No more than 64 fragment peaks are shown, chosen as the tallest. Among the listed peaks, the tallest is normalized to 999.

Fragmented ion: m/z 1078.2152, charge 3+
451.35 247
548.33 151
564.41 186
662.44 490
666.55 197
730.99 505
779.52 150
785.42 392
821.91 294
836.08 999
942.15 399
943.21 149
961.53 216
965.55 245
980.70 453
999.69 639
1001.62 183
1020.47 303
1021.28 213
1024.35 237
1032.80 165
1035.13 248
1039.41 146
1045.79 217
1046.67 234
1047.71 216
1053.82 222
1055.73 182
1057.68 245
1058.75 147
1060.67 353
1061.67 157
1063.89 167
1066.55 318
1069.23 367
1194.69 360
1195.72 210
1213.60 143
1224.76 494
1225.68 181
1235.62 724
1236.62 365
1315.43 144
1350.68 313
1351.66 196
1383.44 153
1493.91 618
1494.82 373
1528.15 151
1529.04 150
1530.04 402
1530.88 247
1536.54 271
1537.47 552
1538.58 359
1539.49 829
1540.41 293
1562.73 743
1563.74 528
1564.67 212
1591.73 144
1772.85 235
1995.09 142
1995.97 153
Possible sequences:
1. (tmtpro)-YTTDNK(tmtpro)EPIPDDGIYWQANLDR [90%]
Mods: a TMTpro tag on the N-terminus and a TMTpro tag on K6
Formula: C132[13C]14H220N32[15N]4O46
Mass error: -3.0 ppm
Matched intensity: 38%
Cleavages seen: 9 of 21
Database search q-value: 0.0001
Protein match: DNA-directed RNA polymerase III subunit RPC3 (POLR3C, Q9BUI4)
Organism: Homo sapiens
Measured neutral mass: 3231.624 Da
Order not shown by the fragments: T2-D4, N5-K6, P10-D11, G13-D21
Marked peaks: 666.55 b6²⁺; 730.99 b7²⁺; 779.52 b8²⁺; 785.42 b4; 836.08 b9²⁺; 942.15 b11²⁺; 999.69 b12²⁺; 1224.76 y18²⁺; 1235.62 y10; 1236.62 y10 13C; 1350.68 y11; 1351.66 y11 13C; 1383.44 y21²⁺; 1530.04 b21²⁺; 1562.73 y13; 1563.74 y13 13C; 1772.85 y15

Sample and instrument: The sample was prepared from Homo sapiens. The sample was digested using trypsin. Which instrument and fragmentation? Orbitrap Fusion Lumos and CID. Expect fragment mass errors of up to 0.5 m/z.